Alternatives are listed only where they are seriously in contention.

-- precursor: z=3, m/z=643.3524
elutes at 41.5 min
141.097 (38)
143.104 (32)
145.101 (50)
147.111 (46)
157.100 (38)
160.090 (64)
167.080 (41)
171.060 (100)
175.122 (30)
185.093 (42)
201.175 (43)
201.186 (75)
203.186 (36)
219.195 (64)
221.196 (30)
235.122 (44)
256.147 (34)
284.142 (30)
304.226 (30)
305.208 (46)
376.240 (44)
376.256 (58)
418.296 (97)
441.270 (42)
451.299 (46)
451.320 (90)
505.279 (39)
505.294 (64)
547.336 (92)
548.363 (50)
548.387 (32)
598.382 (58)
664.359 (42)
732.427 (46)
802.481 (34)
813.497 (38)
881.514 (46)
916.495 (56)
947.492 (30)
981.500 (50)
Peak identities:
* 418.296 = b1
* 441.270 = y4²⁺
* 451.320 = y1
* 547.336 = b2
* 598.382 = y2
* 881.514 = y4
* 916.495 = b6
First choice: (itraq8)-LEPSANMPWFK(itraq8)
How sure: 99%
Calculated mass: 1927.0487 Da; Bonds covered: 6 of 10; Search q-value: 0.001; Residues the ladder does not order: P3-N6, P8-W9

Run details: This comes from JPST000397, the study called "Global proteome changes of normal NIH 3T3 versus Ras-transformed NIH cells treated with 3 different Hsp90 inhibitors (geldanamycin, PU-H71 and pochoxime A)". The sample comes from Mus musculus. The sample: material: cultured fibroblast cells; time: 24 h treatment; medium: DMEM with 10% fetal bovine serum; mixed in run: normal NIH-3T3 and Ras-transformed NIH-3T3 cells treated with vehicle (DMSO), geldanamycin, PU-H71 or pochoxime A. The proteins had been digested by trypsin. Note that the instrument was TripleTOF 5600.